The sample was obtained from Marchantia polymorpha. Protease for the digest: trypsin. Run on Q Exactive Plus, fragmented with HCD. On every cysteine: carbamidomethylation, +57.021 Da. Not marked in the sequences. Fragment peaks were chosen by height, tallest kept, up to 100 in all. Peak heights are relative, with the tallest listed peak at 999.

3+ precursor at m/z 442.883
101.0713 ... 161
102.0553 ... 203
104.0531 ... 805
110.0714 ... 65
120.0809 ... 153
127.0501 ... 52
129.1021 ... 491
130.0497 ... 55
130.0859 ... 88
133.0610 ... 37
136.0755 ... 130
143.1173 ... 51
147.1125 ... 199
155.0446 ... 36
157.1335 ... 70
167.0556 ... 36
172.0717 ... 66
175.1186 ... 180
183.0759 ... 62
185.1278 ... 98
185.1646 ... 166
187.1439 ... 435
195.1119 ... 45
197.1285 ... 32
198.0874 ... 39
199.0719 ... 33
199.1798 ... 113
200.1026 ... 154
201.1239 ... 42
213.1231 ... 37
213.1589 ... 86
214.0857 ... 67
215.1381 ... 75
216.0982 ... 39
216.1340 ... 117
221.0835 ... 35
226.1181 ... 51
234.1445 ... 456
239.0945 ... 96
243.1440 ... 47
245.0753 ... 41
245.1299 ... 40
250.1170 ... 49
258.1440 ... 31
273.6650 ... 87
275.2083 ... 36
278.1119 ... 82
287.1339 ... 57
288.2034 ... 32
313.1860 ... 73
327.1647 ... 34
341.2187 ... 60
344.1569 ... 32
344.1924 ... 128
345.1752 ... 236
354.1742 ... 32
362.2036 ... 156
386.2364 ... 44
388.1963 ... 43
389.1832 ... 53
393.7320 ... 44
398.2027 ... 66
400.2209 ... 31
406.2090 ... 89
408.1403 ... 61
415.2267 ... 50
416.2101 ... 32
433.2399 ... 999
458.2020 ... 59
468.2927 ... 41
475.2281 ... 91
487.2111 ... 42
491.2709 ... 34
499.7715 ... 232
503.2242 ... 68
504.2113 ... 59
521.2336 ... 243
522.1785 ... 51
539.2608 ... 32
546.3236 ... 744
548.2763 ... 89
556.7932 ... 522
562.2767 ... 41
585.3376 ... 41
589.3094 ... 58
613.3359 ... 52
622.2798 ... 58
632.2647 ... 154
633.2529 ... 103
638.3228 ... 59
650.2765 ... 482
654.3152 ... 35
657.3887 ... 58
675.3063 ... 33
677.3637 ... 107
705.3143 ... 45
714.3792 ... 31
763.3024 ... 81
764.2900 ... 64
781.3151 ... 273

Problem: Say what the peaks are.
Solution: 147.11 [y1]; 234.14 [y2]; 362.20 [y3]; 433.24 [y4]; 546.32 [y5]; 273.67 [y5++]; 677.36 [y6]; 243.14 [b2]; 406.21 [b3]; 521.23 [b4]; 650.28 [b5]; 781.32 [b6]; 129.10 [y1-H2O]; 130.09 [y1-NH3]; 216.13 [y2-H2O]; 344.19 [y3-H2O]; 345.18 [y3-NH3]; 415.23 [y4-H2O]; 416.21 [y4-NH3]; 226.12 [b2-NH3]; 388.20 [b3-H2O]; 389.18 [b3-NH3]; 503.22 [b4-H2O]; 504.21 [b4-NH3]; 632.26 [b5-H2O]; 633.25 [b5-NH3]; 763.30 [b6-H2O]; 764.29 [b6-NH3]; 622.28 [a5]; 157.13 [internal LA-CO]; 185.13 [internal LA]; 198.09 [internal QS-H2O]; 200.10 [internal AQ]; 216.10 [internal QS]; 245.08 [internal DE]; 245.13 [internal ML]; 250.12 [internal NY-CO]; 278.11 [internal NY]; 287.13 [internal AQS]; 313.19 [internal LAQ]; 400.22 [internal LAQS]; 408.14 [internal YDE]; 522.18 [internal NYDE]; 101.07 [imm Q]; 102.06 [imm E]; 104.05 [imm M]; 136.08 [imm Y]

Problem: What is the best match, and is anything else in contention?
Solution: KNYDEMLAQSK - 0.99

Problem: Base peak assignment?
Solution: m/z 433.2399 is due to y4, that is, the last 4 residues (AQSK), charge 1+.

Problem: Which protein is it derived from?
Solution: ATP-dependent Clp protease proteolytic subunit (AXG93_4735s1030, A0A176WNJ4), residues 372 to 382.

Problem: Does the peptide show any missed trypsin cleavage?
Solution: Uncut after K1; total 1.